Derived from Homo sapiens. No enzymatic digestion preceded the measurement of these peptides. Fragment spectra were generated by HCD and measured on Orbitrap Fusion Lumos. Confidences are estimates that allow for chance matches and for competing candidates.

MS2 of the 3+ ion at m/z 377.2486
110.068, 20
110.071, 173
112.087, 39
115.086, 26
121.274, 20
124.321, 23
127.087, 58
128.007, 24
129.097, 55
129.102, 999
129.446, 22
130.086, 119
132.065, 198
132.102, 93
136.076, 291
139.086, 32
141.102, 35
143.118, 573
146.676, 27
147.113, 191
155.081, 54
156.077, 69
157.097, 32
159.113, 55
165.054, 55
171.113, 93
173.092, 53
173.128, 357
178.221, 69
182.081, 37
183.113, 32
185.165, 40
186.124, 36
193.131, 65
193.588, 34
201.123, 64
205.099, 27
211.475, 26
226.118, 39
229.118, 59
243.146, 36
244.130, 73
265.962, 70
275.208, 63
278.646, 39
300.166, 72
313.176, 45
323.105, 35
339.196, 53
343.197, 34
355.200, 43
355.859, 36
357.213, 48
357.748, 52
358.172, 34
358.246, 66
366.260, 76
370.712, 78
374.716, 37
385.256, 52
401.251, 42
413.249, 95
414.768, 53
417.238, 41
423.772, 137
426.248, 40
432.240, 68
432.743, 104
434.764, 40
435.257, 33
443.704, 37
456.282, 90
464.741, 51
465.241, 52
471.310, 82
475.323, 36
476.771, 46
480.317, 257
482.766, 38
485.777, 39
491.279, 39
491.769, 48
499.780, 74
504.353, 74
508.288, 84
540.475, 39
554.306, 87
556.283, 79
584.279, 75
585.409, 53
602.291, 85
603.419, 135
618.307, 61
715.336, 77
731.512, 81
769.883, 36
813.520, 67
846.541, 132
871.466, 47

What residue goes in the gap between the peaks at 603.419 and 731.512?
Peak-to-peak difference 128.093; matches lysine (K), residue mass 128.095.

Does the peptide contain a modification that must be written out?
No, there is none to report.

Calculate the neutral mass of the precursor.
1128.724 Da; that is (m/z − 1.00728) times 3.

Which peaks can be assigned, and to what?
m/z 129.102: y1-H2O
m/z 143.118: a2
m/z 480.317: y8++
m/z 147.113: y1
m/z 423.772: y7++
m/z 603.419: y5
m/z 846.541: y7
m/z 130.086: y1-NH3
m/z 171.113: b2
m/z 456.282: internal-VLDK
m/z 471.310: y8-H2O++
m/z 731.512: y6
m/z 366.260: y6++
m/z 504.353: y4
m/z 358.246: y3-H2O
m/z 275.208: y2
m/z 414.768: y7-H2O++
m/z 585.409: y5-H2O
m/z 357.748: y6-NH3++
m/z 357.213: internal-LDK
m/z 343.197: internal-DKV

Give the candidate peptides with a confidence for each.
AVLDKVKTKK, probability 99%